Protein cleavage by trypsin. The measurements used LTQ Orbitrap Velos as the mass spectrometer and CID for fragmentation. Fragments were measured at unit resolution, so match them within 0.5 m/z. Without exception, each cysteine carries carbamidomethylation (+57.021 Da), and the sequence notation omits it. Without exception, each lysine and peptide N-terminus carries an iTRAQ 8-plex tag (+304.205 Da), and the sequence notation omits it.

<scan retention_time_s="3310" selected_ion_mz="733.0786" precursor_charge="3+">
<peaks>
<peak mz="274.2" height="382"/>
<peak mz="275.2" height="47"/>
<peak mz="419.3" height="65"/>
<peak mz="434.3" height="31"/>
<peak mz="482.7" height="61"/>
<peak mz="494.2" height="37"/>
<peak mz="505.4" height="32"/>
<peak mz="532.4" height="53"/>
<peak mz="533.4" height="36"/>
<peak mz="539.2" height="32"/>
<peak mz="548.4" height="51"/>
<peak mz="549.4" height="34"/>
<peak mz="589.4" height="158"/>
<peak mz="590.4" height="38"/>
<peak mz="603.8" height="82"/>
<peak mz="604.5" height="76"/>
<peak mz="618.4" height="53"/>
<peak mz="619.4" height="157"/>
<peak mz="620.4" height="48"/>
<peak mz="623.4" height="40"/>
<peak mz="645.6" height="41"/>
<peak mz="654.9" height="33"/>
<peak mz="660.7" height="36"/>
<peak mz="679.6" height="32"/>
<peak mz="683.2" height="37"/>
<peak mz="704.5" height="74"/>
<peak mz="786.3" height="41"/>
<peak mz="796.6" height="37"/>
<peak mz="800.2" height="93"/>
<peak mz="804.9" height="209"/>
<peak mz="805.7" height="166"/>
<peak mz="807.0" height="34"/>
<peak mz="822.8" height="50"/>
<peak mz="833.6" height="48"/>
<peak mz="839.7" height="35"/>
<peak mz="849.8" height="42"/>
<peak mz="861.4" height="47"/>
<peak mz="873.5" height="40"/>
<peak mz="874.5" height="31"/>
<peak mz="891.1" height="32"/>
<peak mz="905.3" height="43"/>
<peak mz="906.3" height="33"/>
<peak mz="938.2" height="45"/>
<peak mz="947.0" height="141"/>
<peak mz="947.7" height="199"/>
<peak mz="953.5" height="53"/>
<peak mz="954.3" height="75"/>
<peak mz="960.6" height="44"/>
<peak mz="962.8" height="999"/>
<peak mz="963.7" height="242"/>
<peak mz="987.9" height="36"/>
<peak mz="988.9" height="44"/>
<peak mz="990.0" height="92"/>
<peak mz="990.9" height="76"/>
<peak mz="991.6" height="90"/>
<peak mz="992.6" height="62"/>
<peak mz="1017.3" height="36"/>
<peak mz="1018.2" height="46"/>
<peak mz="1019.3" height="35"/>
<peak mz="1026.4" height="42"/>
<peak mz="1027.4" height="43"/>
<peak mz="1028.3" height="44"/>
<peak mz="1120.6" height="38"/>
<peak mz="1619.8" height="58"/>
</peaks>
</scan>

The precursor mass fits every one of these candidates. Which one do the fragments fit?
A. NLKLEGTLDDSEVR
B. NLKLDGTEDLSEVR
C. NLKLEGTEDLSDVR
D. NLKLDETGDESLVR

The answer is C, NLKLEGTEDLSDVR. Ion types: b and y; matched: 12 for A, 9 for B, 16 for C and 10 for D.

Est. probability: 99%
Fragment annotation: 274.2 y2, 589.4 y5, 704.5 y6, 991.6 y9, 1120.6 y10, 419.3 b1, 532.4 b2, 603.8 b5++, 683.2 b7++, 804.9 b9++, 905.3 b11++, 962.8 b12++, 947.7 b3-NH3, 590.4 y5 M+1, 992.6 y9 M+1